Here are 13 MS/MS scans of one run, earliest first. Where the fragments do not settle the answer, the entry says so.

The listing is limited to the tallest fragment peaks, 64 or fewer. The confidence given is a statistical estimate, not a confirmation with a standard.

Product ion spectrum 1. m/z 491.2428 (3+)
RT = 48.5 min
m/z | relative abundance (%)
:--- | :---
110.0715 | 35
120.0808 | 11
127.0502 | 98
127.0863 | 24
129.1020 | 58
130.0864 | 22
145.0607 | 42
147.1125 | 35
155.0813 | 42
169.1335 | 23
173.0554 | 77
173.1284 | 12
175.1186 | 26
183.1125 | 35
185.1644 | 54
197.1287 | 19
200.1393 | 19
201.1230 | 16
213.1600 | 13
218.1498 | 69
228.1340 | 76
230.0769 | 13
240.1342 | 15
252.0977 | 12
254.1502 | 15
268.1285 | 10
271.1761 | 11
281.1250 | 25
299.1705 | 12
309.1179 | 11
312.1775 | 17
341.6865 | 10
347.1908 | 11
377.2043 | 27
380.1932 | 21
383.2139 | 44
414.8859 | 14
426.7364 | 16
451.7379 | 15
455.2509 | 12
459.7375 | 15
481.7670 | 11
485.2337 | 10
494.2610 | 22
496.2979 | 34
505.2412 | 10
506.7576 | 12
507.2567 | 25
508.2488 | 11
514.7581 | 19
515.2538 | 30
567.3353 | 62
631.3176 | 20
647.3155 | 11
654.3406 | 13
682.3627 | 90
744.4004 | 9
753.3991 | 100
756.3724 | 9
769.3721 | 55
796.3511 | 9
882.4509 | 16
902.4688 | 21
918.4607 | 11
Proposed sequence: GDGP[Oxidation]VQGTIHFEAK, probability 0.60 or something else, probability 0.40
Peak assignments:
y1	147.1125
y2	218.1498
y3	347.1908
y4	494.2610
y5	631.3176
y6	744.4004
y8	902.4688
y8^2	451.7379
y11^3	414.8859
b2	173.0554
b3	230.0769
y1-H2O	129.1020
y1-NH3	130.0864
y2-H2O	200.1393
y2-NH3	201.1230
y9-H2O^2	506.7576
y9-NH3^2	507.2567
a2	145.0607
precursor-H2O^3	485.2337
immonium H	110.0715
immonium F	120.0808

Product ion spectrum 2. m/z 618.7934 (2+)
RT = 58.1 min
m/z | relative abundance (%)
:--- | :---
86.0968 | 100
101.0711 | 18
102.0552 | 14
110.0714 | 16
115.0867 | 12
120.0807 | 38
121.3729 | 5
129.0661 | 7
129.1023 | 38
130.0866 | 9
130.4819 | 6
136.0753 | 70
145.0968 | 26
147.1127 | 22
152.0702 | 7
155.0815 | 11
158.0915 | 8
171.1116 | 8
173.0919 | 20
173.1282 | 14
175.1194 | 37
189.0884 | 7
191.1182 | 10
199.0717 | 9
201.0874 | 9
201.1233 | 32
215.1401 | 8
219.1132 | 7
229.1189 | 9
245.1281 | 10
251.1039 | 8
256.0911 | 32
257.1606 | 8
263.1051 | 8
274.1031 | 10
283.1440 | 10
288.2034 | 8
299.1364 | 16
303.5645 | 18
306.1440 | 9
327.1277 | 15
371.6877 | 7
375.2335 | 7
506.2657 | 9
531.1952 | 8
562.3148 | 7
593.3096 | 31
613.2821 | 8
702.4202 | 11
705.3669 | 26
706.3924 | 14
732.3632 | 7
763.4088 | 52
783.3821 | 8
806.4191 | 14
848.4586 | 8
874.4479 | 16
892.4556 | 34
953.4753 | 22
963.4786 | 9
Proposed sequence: GDTAEGLSW[Dioxidation]LR, probability 0.90
Modified residues: dioxidation on W9 | Matched intensity: 39% | Bond coverage: 8 of 10 | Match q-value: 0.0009
Peak assignments:
y1	175.1194
y2	288.2034
y3	506.2657
y4	593.3096
y5	706.3924
y6	763.4088
y7	892.4556
y8	963.4786
b3	274.1031
b6	531.1952
y1-NH3	158.0915
y7-H2O	874.4479
b3-H2O	256.0911
b4-H2O	327.1277
immonium L/I	86.0968
immonium E	102.0552

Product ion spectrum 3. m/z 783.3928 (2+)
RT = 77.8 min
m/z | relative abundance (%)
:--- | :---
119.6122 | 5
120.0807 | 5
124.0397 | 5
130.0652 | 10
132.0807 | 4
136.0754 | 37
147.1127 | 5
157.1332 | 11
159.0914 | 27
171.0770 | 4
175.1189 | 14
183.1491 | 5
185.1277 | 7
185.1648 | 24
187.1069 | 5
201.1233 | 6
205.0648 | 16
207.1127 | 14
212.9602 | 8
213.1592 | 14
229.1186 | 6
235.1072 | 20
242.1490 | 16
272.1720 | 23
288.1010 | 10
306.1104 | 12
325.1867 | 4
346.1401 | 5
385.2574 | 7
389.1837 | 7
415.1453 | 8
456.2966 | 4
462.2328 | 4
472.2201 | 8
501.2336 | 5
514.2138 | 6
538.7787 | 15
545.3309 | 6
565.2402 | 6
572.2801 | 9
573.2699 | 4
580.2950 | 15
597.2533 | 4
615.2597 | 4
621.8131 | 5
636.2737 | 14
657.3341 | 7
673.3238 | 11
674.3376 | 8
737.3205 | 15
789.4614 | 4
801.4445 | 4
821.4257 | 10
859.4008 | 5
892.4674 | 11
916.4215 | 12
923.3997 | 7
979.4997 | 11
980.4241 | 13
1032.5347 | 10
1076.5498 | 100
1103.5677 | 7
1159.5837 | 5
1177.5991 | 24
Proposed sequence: ALGM[Oxidation]TPSAFW[Dioxidation]ALPR, probability 0.90
Modified residues: oxidation on M4 and dioxidation on W10 | Matched intensity: 52% | Bond coverage: 11 of 13 | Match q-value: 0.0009
Peak assignments:
y1	175.1189
y2	272.1720
y3	385.2574
y4	456.2966
y6	821.4257
y7	892.4674
y8	979.4997
y9	1076.5498
y9^2	538.7787
y10	1177.5991
b2	185.1277
b3	242.1490
b4	389.1837
y5-NH3	657.3341
y10-H2O	1159.5837
y10-H2O^2	580.2950
b4-CH4SO	325.1867
b5-H2O	472.2201
a2	157.1332
int(GM[Oxidation])	205.0648
int(GM[Oxidation]T-H2O)	288.1010
int(GM[Oxidation]T)	306.1104
int(M[Oxidation]TP)	346.1401
immonium F	120.0807
immonium W	159.0914

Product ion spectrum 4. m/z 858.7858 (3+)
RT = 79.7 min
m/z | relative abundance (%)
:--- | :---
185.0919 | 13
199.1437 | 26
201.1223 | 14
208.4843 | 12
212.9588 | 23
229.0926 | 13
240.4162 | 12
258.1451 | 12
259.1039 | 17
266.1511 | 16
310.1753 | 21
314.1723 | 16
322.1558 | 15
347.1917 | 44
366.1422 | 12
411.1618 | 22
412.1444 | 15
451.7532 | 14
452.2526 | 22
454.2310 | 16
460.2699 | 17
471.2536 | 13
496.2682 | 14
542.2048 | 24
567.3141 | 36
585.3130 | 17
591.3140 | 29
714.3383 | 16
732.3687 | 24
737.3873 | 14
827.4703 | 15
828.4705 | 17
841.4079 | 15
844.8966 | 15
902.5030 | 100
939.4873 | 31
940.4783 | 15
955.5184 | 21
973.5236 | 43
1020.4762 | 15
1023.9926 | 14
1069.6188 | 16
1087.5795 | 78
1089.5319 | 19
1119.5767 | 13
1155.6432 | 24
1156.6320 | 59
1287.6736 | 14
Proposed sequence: VVDASIM[Oxidation]PSVVSGNLNAPTIMIAEK isolated at M+2, probability 0.85 or something else, probability 0.15
Modified residues: oxidation on M7 | Matched intensity: 53% | Bond coverage: 10 of 24 | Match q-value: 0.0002
Peak assignments:
y3	347.1917
y4	460.2699
y5	591.3140
y8	902.5030
y8^2	451.7532
y9	973.5236
y10	1087.5795
b2	199.1437
b3	314.1723
b6	585.3130
b7	732.3687
y2-H2O	258.1451
y9-H2O	955.5184
b5-H2O	454.2310
b6-H2O	567.3141
b7-H2O	714.3383
int(PS)	185.0919
int(SI)	201.1223
int(SGN)	259.1039
y8^2 13C	452.2526

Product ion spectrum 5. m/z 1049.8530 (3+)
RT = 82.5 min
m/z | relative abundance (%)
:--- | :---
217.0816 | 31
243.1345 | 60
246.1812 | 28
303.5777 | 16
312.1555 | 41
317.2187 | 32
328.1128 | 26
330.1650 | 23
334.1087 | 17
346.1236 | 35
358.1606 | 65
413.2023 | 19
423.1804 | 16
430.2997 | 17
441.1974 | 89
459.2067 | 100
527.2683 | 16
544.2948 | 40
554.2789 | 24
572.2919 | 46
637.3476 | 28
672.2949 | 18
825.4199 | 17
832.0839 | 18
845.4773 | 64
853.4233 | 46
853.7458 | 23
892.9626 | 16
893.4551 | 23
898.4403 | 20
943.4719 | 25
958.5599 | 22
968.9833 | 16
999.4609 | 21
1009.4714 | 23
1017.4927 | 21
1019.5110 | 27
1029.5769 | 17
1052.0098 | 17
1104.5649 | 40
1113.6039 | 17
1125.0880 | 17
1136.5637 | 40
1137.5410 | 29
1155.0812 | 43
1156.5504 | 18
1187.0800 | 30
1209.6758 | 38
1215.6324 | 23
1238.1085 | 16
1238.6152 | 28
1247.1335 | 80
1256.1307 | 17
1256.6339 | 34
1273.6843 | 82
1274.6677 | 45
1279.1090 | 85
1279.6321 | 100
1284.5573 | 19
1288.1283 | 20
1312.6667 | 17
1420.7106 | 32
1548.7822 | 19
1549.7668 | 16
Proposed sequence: LSEENVTDN[Deamidated]EKEC[Propionamide]VIVWEKKPTVEEK, probability 0.65 or LSEENVTDNEKEC[Propionamide]VIVWEKKPTVEEK isolated at M+1, probability 0.10 or LSEEN[Deamidated]VTDNEKEC[Propionamide]VIVWEKKPTVEEK, probability 0.05 or something else, probability 0.20
Peak assignments, taking the likeliest candidate:
y8	958.5599
y9^2	544.2948
y10	1273.6843
y10^2	637.3476
y20^2	1238.6152
y21^2	1288.1283
b3	330.1650
b4	459.2067
y10-NH3	1256.6339
y21-NH3^2	1279.6321
b3-H2O	312.1555
b4-H2O	441.1974
int(SEE-H2O)	328.1128
int(SEE)	346.1236
int(VEE)	358.1606

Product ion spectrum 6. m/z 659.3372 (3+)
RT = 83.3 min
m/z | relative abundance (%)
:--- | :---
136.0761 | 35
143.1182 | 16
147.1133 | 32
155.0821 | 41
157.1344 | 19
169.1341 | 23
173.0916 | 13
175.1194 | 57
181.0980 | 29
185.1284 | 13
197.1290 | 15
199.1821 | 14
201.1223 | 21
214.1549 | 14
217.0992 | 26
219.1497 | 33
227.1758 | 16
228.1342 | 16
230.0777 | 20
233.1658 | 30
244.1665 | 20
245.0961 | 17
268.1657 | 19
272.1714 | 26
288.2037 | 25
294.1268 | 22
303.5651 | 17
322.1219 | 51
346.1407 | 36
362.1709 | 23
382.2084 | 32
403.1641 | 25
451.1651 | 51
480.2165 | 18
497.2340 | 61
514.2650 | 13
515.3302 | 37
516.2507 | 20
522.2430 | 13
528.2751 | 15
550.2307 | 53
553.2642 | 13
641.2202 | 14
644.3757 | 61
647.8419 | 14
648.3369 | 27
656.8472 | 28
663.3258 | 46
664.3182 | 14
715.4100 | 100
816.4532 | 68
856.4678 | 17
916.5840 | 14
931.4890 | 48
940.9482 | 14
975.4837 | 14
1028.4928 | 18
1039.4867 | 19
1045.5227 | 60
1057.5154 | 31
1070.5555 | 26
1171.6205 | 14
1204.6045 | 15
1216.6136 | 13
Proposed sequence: FC[Propionamide]EVIPGLNDTAENLLR isolated at M+1, probability 0.99
Modified residues: propionamide on C2 | Matched intensity: 57% | Bond coverage: 12 of 16 | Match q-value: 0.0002
Peak assignments:
y1	175.1194
y2	288.2037
y4	515.3302
y5	644.3757
y6	715.4100
y7	816.4532
y8	931.4890
y9	1045.5227
y12^2	656.8472
b2	322.1219
b3	451.1651
b4	550.2307
y9-NH3	1028.4928
y9-H2O^2	514.2650
y12-H2O^2	647.8419
y12-NH3^2	648.3369
a2	294.1268
int(PG)	155.0821
int(TA)	173.0916
int(LL-CO)	199.1821
int(LL)	227.1758
int(LN)	228.1342
int(ND)	230.0777
int(IPG)	268.1657
int(PGLN)	382.2084
int(C[Propionamide]EV)	403.1641
int(PGLND)	497.2340
int(C[Propionamide]EVI)	516.2507

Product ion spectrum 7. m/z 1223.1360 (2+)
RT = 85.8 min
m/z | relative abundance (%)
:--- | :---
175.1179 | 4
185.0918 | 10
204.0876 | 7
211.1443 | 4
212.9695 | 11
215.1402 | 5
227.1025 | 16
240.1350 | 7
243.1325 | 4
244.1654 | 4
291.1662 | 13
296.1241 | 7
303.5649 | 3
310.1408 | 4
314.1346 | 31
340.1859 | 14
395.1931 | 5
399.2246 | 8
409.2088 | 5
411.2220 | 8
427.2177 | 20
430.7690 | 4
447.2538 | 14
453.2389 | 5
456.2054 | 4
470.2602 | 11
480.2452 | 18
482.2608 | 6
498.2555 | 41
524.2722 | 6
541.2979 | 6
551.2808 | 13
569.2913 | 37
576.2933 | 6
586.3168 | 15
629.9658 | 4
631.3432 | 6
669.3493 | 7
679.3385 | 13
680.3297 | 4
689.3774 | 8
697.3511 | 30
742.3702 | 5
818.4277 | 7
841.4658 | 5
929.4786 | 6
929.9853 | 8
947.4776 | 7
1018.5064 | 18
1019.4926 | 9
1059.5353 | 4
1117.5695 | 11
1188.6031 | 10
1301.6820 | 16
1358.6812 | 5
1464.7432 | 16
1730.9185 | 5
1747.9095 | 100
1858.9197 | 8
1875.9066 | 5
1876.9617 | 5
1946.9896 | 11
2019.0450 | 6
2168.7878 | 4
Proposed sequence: SPELAAQPSVYLAVAEELEGVSGK isolated at M+1, probability 0.99
Modified residues: none | Matched intensity: 79% | Bond coverage: 17 of 23 | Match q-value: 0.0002
Peak assignments:
y3	291.1662
y5	447.2538
y6	576.2933
y7	689.3774
y8	818.4277
y9	947.4776
y10	1018.5064
y11	1117.5695
y12	1188.6031
y13	1301.6820
y14	1464.7432
y17	1747.9095
y19	1946.9896
b2	185.0918
b3	314.1346
b4	427.2177
b5	498.2555
b6	569.2913
b7	697.3511
y18-NH3	1858.9197
y18-H2O^2	929.4786
y18-NH3^2	929.9853
b3-H2O	296.1241
b4-H2O	409.2088
b5-H2O	480.2452
b6-H2O	551.2808
b7-H2O	679.3385
b7-NH3	680.3297
a4	399.2246
a5	470.2602
a6	541.2979
int(EL-CO)	215.1402
int(PE)	227.1025
int(EL)	243.1325
int(PEL)	340.1859
int(PELA)	411.2220
int(PELAA)	482.2608
int(PSVYLA)	631.3432

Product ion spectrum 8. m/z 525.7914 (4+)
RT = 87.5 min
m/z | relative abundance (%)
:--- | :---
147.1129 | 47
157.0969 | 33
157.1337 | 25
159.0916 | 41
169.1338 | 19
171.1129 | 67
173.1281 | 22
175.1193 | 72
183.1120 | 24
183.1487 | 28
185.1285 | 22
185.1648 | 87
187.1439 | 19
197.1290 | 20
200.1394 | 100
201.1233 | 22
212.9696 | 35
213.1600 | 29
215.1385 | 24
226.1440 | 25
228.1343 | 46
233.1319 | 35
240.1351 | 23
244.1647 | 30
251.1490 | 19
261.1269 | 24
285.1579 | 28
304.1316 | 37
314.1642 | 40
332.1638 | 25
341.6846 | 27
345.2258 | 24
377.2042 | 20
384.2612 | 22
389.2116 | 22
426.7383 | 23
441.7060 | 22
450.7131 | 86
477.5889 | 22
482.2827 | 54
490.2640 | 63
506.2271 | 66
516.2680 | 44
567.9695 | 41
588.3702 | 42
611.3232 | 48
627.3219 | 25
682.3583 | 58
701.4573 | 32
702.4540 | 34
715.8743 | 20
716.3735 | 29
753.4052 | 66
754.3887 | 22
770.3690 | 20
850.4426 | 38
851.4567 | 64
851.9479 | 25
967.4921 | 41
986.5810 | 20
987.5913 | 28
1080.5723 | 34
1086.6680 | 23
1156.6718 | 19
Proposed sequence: AVNITGLHNVLDVAAEHGLR isolated at M+1, probability 0.98
Modified residues: none | Matched intensity: 34% | Bond coverage: 13 of 19 | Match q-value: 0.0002
Peak assignments:
y1	175.1193
y3	345.2258
y4	482.2827
y5	611.3232
y6	682.3583
y6^2	341.6846
y7	753.4052
y7^2	377.2042
y8^2	426.7383
y9	967.4921
y10	1080.5723
y13^2	715.8743
y13^3	477.5889
y16^2	851.4567
y16^3	567.9695
b2	171.1129
b3	285.1579
y4-NH3^2	233.1319
y13^2 13C	716.3735

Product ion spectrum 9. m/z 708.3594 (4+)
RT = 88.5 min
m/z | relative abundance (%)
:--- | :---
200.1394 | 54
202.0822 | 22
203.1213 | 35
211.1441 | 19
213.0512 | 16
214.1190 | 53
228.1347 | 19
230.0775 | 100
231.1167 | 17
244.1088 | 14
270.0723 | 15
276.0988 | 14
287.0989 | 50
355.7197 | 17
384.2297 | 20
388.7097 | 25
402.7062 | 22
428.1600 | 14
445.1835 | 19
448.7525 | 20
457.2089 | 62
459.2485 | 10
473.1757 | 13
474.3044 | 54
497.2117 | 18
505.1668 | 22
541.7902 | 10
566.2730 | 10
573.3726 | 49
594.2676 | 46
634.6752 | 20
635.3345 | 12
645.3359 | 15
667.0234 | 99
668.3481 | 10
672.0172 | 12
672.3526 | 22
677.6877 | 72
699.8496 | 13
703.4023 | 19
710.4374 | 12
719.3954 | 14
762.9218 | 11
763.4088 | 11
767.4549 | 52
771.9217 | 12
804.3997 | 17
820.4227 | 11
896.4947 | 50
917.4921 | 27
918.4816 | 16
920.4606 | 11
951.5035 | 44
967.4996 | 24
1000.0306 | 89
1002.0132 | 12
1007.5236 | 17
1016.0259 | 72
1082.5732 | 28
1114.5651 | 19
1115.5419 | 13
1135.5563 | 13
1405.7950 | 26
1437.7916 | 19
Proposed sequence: no peptide assigned

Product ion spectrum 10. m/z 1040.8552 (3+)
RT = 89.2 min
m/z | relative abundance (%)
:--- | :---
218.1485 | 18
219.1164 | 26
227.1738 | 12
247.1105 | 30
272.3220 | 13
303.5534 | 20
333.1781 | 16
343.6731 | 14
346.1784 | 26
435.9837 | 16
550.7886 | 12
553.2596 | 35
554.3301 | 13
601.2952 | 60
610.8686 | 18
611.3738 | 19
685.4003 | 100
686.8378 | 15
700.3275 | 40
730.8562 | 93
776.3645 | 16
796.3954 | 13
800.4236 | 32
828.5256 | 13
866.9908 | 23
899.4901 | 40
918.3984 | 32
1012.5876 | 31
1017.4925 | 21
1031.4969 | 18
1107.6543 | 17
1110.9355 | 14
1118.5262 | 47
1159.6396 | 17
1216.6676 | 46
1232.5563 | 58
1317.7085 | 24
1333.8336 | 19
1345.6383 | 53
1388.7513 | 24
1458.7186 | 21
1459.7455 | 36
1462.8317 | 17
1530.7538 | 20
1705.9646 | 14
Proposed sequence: M[Oxidation]VVGASGGTQITTSTALAIINSLW[Dioxidation]FGYDAK, probability 0.40 or something else, probability 0.60
Peak assignments:
y2	218.1485
y3	333.1781
y5	553.2596
y6	700.3275
y7	918.3984
y9	1118.5262
y10	1232.5563
y11	1345.6383
y12	1458.7186
b2	247.1105
b3	346.1784
b9	776.3645
b11	1017.4925
a2	219.1164

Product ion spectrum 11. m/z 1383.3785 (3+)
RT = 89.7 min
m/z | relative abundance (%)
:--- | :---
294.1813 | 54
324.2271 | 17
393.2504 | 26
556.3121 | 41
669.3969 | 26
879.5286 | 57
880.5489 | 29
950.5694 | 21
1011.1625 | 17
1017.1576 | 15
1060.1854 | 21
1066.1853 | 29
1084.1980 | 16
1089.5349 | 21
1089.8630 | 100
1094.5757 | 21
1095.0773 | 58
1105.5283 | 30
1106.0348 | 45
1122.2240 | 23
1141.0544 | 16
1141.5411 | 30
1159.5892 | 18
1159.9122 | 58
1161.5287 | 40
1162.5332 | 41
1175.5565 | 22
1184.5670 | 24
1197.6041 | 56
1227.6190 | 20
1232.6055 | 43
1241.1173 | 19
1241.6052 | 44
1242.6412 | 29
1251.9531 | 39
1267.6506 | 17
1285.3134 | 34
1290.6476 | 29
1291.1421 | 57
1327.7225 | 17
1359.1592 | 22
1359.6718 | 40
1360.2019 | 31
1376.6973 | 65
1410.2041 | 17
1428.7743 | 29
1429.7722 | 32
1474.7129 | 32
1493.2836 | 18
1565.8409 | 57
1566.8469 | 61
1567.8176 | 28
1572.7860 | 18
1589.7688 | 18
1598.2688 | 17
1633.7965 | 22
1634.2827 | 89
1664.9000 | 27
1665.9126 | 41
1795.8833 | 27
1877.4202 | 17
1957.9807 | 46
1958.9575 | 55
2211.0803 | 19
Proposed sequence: VMDRPGNYVEPTIVTGLDHDASIVHTETFAPILYVFK isolated at M+3, probability 0.75 or VMDRPGN[Deamidated]YVEPTIVTGLDHDASIVHTETFAPILYVFK isolated at M+2, probability 0.15
Peak assignments, taking the likeliest candidate:
y2	294.1813
y3	393.2504
y4	556.3121
y5	669.3969
y7	879.5286
y8	950.5694
y11	1327.7225
y12	1428.7743
y13	1565.8409
y14	1664.9000
y19^2	1094.5757
b10	1161.5287
b18	1957.9807
b20^2	1105.5283
b21^2	1141.0544
b22^2	1184.5670
b23^2	1241.1173
b24^2	1290.6476
b25^2	1359.1592
b29^2	1598.2688
b30^2	1633.7965
b22-H2O^2	1175.5565
b23-NH3^2	1232.6055
b29-NH3^2	1589.7688
precursor-NH3^3	1376.6973
int(PIL)	324.2271
y19^2 13C	1095.0773
b20^2 13C	1106.0348
b10 13C	1162.5332
b24^2 13C	1291.1421
b25^2 13C	1359.6718
y12 13C	1429.7722
y13 13C	1566.8469
y14 13C	1665.9126

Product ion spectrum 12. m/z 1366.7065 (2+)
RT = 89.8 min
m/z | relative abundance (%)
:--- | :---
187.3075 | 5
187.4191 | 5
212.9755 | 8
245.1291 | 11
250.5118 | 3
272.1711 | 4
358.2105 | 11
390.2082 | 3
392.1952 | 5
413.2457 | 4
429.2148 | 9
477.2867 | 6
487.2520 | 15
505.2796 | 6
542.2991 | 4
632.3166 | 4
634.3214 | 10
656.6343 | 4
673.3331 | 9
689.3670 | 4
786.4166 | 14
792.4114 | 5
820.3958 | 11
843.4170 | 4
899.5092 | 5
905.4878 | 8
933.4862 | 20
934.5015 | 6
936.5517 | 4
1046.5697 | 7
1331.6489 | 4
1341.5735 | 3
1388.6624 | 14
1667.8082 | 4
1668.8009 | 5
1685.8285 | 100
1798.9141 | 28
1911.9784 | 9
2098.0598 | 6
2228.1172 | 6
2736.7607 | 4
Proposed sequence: FPFIEWIIPSLGSGLEQANAMASPR isolated at M+1, probability 0.90
Modified residues: none | Matched intensity: 84% | Bond coverage: 11 of 24 | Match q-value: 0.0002
Peak assignments:
y2	272.1711
y6	632.3166
y13	1331.6489
y14	1388.6624
y17	1685.8285
y17^2	843.4170
y18	1798.9141
y19	1911.9784
y20	2098.0598
b2	245.1291
b3	392.1952
b4	505.2796
b5	634.3214
b6	820.3958
b7	933.4862
b8	1046.5697
y17-H2O	1667.8082
y17-NH3	1668.8009
a4	477.2867
a6	792.4114
a7	905.4878
int(PFI)	358.2105
int(IEW)	429.2148
int(PFIE)	487.2520
int(IEWI)	542.2991
int(PFIEW)	673.3331
int(PFIEWI)	786.4166

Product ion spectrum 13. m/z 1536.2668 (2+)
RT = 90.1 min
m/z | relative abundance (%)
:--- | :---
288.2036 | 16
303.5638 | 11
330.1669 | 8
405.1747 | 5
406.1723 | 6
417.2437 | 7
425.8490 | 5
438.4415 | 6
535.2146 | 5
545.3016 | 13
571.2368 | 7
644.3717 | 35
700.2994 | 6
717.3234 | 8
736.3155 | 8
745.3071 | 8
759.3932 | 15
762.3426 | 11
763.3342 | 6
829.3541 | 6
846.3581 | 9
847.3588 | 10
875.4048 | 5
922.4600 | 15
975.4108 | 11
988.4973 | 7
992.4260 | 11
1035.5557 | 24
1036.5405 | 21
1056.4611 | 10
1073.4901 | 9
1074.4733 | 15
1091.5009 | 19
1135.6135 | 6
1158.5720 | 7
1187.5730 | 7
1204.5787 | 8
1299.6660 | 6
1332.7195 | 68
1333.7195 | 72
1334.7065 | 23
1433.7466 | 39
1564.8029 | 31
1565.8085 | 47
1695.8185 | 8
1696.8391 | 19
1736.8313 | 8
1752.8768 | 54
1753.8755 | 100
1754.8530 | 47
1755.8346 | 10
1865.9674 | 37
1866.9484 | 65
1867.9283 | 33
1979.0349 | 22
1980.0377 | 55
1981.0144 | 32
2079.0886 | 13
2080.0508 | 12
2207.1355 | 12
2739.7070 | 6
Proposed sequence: SELSGNFEQVILGMMTPTVLYDVQELR isolated at M+2, probability 0.99
Modified residues: none | Matched intensity: 66% | Bond coverage: 16 of 26 | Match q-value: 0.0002
Peak assignments:
y2	288.2036
y3	417.2437
y4	545.3016
y5	644.3717
y6	759.3932
y7	922.4600
y8	1035.5557
y11	1332.7195
y12	1433.7466
y13	1564.8029
y14	1695.8185
y15	1752.8768
y16	1865.9674
y17	1979.0349
b3	330.1669
b9	992.4260
b10	1091.5009
b11	1204.5787
b6-NH3	571.2368
b7-H2O	717.3234
b8-H2O	846.3581
b8-NH3	847.3588
b9-NH3	975.4108
b10-H2O	1073.4901
b10-NH3	1074.4733
b11-NH3	1187.5730
b12-H2O	1299.6660
int(FEQ)	405.1747
int(SGNF)	406.1723
y11 13C	1333.7195
y13 13C	1565.8085
y15 13C	1753.8755
y17 13C	1980.0377

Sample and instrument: Sample organism: Bos taurus. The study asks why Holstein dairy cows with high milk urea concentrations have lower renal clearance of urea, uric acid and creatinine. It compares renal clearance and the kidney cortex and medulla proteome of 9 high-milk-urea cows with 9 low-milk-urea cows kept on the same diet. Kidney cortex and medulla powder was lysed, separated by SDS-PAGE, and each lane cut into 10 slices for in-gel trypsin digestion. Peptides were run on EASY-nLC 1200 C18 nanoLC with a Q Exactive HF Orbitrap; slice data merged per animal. Sample conditions: strain: German Holstein; material: kidney cortex and medulla; medium: total mixed ration, 15% crude protein. The protease used was trypsin. Measured on Q Exactive HF.